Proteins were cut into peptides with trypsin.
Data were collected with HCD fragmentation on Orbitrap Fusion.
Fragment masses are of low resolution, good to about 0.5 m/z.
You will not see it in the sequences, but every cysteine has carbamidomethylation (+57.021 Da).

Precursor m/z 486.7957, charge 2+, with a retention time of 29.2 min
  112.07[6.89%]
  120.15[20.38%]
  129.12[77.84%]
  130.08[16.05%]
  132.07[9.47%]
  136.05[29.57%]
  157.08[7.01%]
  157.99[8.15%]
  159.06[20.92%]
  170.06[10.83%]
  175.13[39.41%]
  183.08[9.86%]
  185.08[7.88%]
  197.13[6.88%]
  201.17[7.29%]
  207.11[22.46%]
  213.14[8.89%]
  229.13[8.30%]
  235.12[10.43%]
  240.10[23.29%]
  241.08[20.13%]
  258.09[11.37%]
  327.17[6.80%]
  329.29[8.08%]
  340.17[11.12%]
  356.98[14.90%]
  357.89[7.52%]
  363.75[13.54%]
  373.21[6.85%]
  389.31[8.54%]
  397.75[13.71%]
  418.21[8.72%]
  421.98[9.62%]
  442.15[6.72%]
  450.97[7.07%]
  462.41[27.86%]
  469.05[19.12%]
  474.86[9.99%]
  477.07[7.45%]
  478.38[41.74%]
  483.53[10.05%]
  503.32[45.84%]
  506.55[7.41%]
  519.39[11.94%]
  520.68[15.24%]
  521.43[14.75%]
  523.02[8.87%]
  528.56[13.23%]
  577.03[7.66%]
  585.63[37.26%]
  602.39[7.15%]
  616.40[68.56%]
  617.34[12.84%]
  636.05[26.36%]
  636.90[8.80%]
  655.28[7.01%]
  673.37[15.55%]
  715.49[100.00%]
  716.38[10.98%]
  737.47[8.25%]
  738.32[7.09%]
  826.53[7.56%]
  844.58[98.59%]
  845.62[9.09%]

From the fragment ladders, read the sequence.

The 2+ precursor ion, m/z 486.7957, has neutral mass 971.577 Da.

The y ladder begins at 19.018 (water plus a proton) and is read from the C-terminus:
y1 175.13: +156.11 = R
y3 389.31: +214.18 = a mass that would fit D + V, or L/I + T
y4 503.32: +114.01 = N
y5 616.40: +113.08 = L/I
y6 715.49: +99.09 = V
y7 844.58: +129.09 = E
Going from the last y ion to the whole peptide (MH+): 128.00 = K/Q

These steps get as far as (K/Q)EVLN<gap 214.18>R, leaving the gaps open. L stands for leucine or isoleucine, which have the same mass.

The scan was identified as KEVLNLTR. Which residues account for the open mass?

214.18 Da is LT, whose residues add up to 214.132.
The whole peptide comes to 971.576 Da, against 971.577 measured.

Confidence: 0.99
Matched peaks: y1 = 175.13 | y3 = 389.31 | y4 = 503.32 | y5 = 616.40 | y6 = 715.49 | y7 = 844.58 | b2 = 258.09 | y1-H2O = 157.08 | y7-H2O = 826.53 | b2-H2O = 240.10 | b3-NH3 = 340.17 | a3 = 329.29 | y5 M+1 = 617.34 | y6 M+1 = 716.38 | y7 M+1 = 845.62